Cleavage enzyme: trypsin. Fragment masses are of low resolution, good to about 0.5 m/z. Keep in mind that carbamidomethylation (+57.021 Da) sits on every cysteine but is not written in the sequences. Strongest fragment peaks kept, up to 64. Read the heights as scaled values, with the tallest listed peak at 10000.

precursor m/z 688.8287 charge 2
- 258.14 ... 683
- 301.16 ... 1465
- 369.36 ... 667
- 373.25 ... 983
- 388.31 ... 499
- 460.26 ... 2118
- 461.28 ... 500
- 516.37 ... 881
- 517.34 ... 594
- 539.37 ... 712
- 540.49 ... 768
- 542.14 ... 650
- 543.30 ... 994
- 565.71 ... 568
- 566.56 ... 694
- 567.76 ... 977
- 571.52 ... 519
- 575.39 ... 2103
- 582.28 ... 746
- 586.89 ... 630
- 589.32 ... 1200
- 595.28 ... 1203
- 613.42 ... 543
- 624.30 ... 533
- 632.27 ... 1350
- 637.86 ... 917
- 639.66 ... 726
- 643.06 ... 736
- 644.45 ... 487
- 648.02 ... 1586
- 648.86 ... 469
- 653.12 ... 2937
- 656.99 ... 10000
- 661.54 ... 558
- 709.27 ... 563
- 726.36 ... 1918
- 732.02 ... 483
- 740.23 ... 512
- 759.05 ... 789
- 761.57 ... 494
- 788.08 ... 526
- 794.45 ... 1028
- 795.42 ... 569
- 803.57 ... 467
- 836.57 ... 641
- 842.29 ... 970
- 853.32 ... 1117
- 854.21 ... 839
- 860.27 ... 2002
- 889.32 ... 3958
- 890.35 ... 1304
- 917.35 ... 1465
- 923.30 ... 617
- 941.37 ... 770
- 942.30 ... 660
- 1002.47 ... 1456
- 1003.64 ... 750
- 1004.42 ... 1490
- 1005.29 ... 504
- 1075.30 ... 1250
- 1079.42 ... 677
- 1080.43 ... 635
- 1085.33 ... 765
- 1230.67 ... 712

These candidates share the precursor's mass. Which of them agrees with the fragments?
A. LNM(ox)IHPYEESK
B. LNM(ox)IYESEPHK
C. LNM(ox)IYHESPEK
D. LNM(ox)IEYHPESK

C, which is LNM(ox)IYHESPEK. Ion matches (b and y): 5 for A, 6 for B, 12 for C and 7 for D.

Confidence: 0.99
Fragment annotation: 258.14: y2-H2O, 373.25: y3, 460.26: y4, 461.28: y4 13C, 575.39: y9++, 589.32: y5, 632.27: y10++, 709.27: y6-NH3, 726.36: y6, 889.32: y7, 890.35: y7 13C, 917.35: b7, 1002.47: y8, 1003.64: y8 13C, 1004.42: b8, 1005.29: b8 13C, 1230.67: b10